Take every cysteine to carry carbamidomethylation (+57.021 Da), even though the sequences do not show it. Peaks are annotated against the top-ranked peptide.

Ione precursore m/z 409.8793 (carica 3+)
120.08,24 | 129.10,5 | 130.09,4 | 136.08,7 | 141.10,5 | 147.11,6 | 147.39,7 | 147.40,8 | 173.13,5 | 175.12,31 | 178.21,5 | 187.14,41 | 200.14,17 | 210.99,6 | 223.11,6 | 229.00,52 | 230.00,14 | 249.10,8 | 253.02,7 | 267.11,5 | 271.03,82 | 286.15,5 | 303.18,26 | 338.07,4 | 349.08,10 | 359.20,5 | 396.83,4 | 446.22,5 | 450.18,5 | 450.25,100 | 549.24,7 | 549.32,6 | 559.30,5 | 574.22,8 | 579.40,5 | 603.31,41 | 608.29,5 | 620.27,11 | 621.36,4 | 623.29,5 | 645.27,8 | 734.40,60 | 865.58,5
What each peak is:
175.12,y1 +R
303.18,y2 +Q
450.25,y3 +F
549.32,y4 +V
734.40,y6 +NA
608.29,b5
286.15,y2-NH3
200.14,a2
249.10,int. EH-H2O
267.11,int. EH
120.08,immonium F
Rank 1: NLEHNAVFQR
Confidence: 99%
Modified residues: none; Precursor mass error: +0.4 ppm; Intensity explained: 42%; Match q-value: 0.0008; Observed mass: 1226.616 Da; Residues the ladder does not order: N1-H4

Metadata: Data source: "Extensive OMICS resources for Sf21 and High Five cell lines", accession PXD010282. The study covers Spodoptera frugiperda and Trichoplusia ni. Recorded for this sample: strain: High Five; material: cells; extract: tryptic peptides, high pH reversed-phase prefractionated; method: MaxQuant Andromeda peak list, HCD FTMS. Proteins were subjected to digestion with trypsin. Multiply charged fragments may be listed at their singly charged m/z, since the data were charge-deconvoluted.